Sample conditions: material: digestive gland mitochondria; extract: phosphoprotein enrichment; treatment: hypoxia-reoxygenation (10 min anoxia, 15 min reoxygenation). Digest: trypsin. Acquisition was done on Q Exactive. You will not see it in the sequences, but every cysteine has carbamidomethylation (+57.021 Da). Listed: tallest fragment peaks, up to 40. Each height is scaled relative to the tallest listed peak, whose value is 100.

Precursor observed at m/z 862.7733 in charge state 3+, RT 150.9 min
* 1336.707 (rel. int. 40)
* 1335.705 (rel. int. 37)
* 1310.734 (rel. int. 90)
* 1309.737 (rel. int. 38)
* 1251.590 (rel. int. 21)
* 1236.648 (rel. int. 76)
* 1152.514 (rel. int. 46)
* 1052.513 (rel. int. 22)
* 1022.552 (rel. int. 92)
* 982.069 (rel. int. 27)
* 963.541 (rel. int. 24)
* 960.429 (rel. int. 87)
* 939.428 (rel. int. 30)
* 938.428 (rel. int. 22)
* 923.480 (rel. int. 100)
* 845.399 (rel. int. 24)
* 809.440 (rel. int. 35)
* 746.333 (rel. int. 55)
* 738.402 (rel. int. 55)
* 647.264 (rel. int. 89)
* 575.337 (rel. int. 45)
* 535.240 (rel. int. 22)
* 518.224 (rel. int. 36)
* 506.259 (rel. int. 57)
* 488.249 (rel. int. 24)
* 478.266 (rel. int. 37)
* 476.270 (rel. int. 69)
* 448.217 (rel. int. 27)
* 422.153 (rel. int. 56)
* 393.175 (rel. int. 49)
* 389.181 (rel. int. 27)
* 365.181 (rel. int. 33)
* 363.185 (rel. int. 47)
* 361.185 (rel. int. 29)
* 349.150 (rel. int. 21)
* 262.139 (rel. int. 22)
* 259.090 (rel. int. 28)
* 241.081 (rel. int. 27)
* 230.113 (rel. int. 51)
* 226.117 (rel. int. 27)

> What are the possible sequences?
1. TGAYLPGAYEEVVDVVNAYVLTDK - secure

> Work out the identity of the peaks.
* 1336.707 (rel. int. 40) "y12 isotope"
* 1335.705 (rel. int. 37) "y12"
* 1310.734 (rel. int. 90) "?"
* 1309.737 (rel. int. 38) "?"
* 1251.590 (rel. int. 21) "b12"
* 1236.648 (rel. int. 76) "y11"
* 1152.514 (rel. int. 46) "b11"
* 1052.513 (rel. int. 22) "?"
* 1022.552 (rel. int. 92) "y9"
* 982.069 (rel. int. 27) "?"
* 963.541 (rel. int. 24) "?"
* 960.429 (rel. int. 87) "?"
* 939.428 (rel. int. 30) "?"
* 938.428 (rel. int. 22) "?"
* 923.480 (rel. int. 100) "y8"
* 845.399 (rel. int. 24) "?"
* 809.440 (rel. int. 35) "y7"
* 746.333 (rel. int. 55) "?"
* 738.402 (rel. int. 55) "y6"
* 647.264 (rel. int. 89) "internal PGAYEE"
* 575.337 (rel. int. 45) "y5"
* 535.240 (rel. int. 22) "?"
* 518.224 (rel. int. 36) "internal PGAYE"
* 506.259 (rel. int. 57) "b5"
* 488.249 (rel. int. 24) "b5-H2O"
* 478.266 (rel. int. 37) "a5"
* 476.270 (rel. int. 69) "y4"
* 448.217 (rel. int. 27) "internal VNAY"
* 422.153 (rel. int. 56) "internal YEE"
* 393.175 (rel. int. 49) "b4"
* 389.181 (rel. int. 27) "internal PGAY"
* 365.181 (rel. int. 33) "a4"
* 363.185 (rel. int. 47) "y3"
* 361.185 (rel. int. 29) "?"
* 349.150 (rel. int. 21) "internal NAY"
* 262.139 (rel. int. 22) "y2"
* 259.090 (rel. int. 28) "internal EE"
* 241.081 (rel. int. 27) "internal EE-H2O"
* 230.113 (rel. int. 51) "b3"
* 226.117 (rel. int. 27) "internal PGA"